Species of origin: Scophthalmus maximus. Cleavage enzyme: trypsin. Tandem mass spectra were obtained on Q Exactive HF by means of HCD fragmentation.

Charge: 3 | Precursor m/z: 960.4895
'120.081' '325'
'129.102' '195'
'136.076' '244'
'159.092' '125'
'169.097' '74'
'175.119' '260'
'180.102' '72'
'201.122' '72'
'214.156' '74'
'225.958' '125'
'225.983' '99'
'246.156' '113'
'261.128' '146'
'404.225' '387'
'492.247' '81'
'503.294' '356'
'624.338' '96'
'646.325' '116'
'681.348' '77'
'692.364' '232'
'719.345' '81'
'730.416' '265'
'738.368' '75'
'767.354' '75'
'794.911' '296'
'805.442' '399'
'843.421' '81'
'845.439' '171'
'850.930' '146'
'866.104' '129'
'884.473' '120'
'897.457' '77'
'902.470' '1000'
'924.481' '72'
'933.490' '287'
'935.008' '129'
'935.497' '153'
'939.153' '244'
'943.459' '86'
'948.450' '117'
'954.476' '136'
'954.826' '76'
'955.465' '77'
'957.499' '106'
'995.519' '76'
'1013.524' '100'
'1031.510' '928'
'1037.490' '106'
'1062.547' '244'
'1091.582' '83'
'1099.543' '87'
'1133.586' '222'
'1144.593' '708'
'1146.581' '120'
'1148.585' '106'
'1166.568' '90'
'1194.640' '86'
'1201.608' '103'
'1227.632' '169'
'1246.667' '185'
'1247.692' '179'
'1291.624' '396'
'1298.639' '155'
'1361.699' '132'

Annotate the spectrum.
* 175.12 = y1
* 246.16 = y2
* 404.23 = y4
* 503.29 = y5
* 730.42 = y7
* 845.44 = y8
* 902.47 = y9
* 1031.51 = y10
* 1144.59 = y11
* 1291.62 = y12
* 646.33 = y12^2
* 492.25 = b4
* 692.36 = b6
* 805.44 = b7
* 933.49 = b8
* 1062.55 = b9
* 1133.59 = b10
* 1246.67 = b11
* 1361.70 = b12
* 681.35 = b12^2
* 738.37 = b13^2
* 794.91 = b14^2
* 884.47 = y9-H2O
* 1227.63 = y12-CH4SO
* 939.15 = parent-CH4SO^3
* 954.48 = parent-H2O^3
* 954.83 = parent-NH3^3
* 201.12 = SL internal
* 261.13 = LM(ox) internal
* 120.08 = imm. F

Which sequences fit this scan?
  KTFDSLIQEALDNLM(ox)LEGDNIVSAAR | confident, 99%

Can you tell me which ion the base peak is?
The signal at m/z 902.470 is annotated y9: the last 9 residues (GDNIVSAAR), charge 1+.

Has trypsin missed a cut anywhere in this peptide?
Count: 1. Location: after K1.

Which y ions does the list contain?
y1, y2, y4, y5, y7, y8, y9, y10, y11 and y12.